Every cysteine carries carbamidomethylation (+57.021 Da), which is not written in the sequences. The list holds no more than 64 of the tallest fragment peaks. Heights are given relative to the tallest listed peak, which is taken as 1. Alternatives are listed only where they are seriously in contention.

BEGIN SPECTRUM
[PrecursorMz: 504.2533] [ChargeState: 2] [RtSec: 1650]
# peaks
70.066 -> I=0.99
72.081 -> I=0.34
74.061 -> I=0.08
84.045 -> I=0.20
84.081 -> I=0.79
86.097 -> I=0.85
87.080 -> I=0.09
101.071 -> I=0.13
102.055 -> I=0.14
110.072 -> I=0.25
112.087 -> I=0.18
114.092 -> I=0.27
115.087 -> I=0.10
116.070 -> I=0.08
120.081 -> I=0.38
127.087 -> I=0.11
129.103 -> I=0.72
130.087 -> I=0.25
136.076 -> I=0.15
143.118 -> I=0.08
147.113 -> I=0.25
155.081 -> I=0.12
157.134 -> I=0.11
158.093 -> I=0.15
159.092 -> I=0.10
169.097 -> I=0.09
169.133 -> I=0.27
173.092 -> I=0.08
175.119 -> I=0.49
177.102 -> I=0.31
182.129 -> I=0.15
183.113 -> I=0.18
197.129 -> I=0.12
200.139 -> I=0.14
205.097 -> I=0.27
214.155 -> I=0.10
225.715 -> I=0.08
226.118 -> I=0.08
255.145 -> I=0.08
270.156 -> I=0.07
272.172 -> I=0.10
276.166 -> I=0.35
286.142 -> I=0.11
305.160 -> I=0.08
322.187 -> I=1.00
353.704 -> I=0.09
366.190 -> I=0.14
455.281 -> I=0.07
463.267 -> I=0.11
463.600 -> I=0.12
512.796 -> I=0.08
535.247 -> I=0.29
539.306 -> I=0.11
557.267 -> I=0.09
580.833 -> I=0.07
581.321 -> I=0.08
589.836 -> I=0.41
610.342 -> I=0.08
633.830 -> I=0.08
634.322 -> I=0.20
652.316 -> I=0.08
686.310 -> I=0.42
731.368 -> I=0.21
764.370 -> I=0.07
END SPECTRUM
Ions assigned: y1 (175.119), y2 (322.187), y5^2+ (353.704), b5^2+ (286.142), b6 (686.310), y1-NH3 (158.093), y2-NH3 (305.160), a1 (102.055), imm. E-H2O (84.045), imm. L/I (86.097), imm. R-NH3 (112.087), imm. F (120.081)
Best candidate: EGDRLDFR
Estimated confidence: 0.85
Calculated monoisotopic mass: 1006.4832 Da | Matched intensity: 29% | Bonds covered: 4 of 7 | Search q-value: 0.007 | Neutral mass: 1006.492 Da

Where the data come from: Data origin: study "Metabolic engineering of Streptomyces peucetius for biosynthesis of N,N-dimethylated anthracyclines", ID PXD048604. Organism of origin: Streptomyces peucetius subsp. caesius. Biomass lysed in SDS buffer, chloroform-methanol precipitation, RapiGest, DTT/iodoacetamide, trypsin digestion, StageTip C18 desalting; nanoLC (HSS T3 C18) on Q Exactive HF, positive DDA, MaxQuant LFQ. Proteins were proteolysed with trypsin. The instrument in this experiment was Q Exactive HF; ions were fragmented by HCD.